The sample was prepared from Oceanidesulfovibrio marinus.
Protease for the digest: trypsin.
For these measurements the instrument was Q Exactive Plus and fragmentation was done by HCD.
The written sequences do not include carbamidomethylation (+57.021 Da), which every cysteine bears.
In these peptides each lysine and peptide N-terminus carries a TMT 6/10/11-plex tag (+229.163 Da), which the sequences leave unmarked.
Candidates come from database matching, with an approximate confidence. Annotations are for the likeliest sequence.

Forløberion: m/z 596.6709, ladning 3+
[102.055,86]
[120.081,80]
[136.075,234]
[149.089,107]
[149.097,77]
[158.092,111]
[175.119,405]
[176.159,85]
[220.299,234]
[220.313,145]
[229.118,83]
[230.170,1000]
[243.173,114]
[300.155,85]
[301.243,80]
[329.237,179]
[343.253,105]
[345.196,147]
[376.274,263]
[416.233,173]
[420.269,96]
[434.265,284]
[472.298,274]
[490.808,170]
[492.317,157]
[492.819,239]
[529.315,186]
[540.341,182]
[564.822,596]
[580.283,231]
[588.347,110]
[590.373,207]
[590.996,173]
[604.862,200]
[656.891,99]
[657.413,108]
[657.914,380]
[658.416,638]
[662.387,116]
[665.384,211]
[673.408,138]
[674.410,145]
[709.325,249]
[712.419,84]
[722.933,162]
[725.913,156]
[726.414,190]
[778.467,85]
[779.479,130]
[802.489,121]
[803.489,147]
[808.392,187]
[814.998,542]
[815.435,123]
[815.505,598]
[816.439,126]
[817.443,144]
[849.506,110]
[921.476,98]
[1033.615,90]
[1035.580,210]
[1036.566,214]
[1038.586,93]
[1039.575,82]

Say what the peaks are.
y1: 175.119
y4: 580.283
y5: 709.325
y6: 808.392
y7: 921.476
b1: 329.237
b2++: 243.173
b6++: 434.265
b7++: 490.808
b8++: 540.341
b9++: 604.862
b11++: 725.913
y1-NH3: 158.092
b6-H2O: 849.506
a1: 301.243
precursor-NH3+++: 590.996
internal GEL: 300.155
imm. E: 102.055
imm. Y: 136.075
tag ion: 230.170
b11++ iso1: 726.414

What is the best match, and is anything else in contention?
VRPVGELVENQYR
Estimated confidence: 0.99